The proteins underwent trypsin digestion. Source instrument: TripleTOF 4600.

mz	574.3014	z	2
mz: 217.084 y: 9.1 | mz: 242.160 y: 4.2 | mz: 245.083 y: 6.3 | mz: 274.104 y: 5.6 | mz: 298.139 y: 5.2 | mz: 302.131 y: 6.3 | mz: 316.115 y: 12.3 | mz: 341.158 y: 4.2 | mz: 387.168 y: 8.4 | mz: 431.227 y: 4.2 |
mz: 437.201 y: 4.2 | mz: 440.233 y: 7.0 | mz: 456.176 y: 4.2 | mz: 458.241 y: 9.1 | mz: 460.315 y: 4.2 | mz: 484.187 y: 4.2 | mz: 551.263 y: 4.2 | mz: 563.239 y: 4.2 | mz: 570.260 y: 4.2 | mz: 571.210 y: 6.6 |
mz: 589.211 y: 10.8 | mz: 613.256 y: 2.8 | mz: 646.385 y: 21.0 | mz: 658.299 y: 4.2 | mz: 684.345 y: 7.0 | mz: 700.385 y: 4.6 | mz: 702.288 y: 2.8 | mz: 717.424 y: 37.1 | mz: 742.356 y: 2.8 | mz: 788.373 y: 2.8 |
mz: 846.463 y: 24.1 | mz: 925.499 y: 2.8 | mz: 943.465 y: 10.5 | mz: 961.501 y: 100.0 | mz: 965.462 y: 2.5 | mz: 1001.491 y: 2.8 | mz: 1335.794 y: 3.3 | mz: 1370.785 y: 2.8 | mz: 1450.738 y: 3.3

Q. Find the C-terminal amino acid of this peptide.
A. Residue: lysine (K).

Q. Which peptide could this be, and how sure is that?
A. SVDEAADSLLK (confidence 99%)

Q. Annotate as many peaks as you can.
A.
460.315 y4
646.385 y6
717.424 y7
846.463 y8
961.501 y9
302.131 b3
1001.491 b10
700.385 y7-17
943.465 y9-18

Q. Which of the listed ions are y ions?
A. y4, y6, y7, y8 and y9.

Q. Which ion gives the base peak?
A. Ion y9 is the peak at m/z 961.501: the last 9 residues (DEAADSLLK), charge 1+.

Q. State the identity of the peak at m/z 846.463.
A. Assignment for m/z 846.463: y8, i.e. the last 8 residues (EAADSLLK), charge 1+.